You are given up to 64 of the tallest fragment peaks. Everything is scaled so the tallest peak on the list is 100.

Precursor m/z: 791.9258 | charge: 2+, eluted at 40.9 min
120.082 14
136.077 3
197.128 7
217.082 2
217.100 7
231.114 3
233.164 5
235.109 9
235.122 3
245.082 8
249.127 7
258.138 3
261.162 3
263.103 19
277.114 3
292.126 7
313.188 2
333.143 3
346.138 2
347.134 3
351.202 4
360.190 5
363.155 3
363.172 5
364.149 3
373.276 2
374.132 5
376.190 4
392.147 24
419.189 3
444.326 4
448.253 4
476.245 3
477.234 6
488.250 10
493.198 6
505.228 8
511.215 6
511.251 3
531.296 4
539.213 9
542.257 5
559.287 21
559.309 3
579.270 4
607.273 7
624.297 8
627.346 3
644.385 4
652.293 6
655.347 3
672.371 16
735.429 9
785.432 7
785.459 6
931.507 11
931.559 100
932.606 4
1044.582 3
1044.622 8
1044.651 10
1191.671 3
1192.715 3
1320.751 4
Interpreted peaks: 373.276 y3+ +IIK, 444.326 y4+ +A, 735.429 y6+ +YQ, 931.559 y8+ +PV, 1044.651 y9+ +L, 1320.751 y11+ +EF, 263.103 b2+ +FD, 392.147 b3+ +E, 539.213 b4+ +F, 652.293 b5+ +L, 374.132 b3-H2O+, 235.109 a2+, 364.149 a3+, 511.215 a4+, 197.128 int(PV), 233.164 int(FL-CO), 261.162 int(FL), 292.126 int(YQ), 313.188 int(QAI), 360.190 int(PVY), 488.250 int(PVYQ), 505.228 int(DEFL), 559.287 int(PVYQA), 672.371 int(PVYQAI), 120.082 imm. F, 136.077 imm. Y
Best candidate: FDEFLPVYQAIIK (moderate) or FDEFLPVYQAILK (very low)
I/L variants: identical fragment masses.
Observed mass: 1581.837 Da

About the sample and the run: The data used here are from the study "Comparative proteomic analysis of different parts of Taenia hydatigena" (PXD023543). The sample comes from Taenia hydatigena. The digest was prepared with trypsin. Source instrument: TripleTOF 5600.